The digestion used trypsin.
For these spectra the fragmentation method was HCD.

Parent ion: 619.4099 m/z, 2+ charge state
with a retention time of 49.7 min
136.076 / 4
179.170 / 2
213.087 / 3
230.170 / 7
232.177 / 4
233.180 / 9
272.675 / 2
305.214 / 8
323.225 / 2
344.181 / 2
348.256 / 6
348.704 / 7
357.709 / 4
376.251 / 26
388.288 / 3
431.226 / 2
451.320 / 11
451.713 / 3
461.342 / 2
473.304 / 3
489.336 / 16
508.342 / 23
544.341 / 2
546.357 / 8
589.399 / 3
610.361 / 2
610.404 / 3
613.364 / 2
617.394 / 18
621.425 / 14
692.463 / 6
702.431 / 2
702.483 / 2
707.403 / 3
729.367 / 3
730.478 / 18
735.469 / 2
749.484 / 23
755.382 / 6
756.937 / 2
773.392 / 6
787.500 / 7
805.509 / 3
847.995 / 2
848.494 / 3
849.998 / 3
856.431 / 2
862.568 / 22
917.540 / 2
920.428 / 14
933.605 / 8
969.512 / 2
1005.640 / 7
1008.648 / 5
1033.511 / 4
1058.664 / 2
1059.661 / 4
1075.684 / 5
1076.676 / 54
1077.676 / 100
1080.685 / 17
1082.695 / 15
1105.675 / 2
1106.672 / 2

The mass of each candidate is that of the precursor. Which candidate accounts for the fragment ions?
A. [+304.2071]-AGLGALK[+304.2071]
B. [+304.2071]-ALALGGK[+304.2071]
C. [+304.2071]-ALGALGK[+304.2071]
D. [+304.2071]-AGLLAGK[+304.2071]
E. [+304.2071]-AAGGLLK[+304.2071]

Best fit: C
A count of matched b and y ions gives 6 for A, 8 for B, 12 for C, 8 for D and 4 for E.

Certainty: 99%
Matched peaks: 376.251 (b1), 508.342 (y2), 749.484 (y5), 862.568 (y6), 730.478 (b5), 617.394 (b4), 489.336 (b2), 621.425 (y3), 451.320 (y1), 305.214 (intact tag), 546.357 (b3), 787.500 (b6), 692.463 (y4), 348.256 (a1), 589.399 (a4), 610.404 (precursor-H2O++), 461.342 (a2), 702.483 (a5)